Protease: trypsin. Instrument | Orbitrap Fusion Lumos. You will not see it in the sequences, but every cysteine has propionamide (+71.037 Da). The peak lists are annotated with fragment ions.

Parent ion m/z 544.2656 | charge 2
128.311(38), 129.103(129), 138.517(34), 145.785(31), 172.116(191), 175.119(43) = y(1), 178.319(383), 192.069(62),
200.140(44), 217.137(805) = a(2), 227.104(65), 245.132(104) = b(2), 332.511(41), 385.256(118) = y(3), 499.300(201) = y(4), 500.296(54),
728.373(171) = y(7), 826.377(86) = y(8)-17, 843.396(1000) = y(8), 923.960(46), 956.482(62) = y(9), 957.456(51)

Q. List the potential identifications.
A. {"MLDGGDNPLR": "99%"}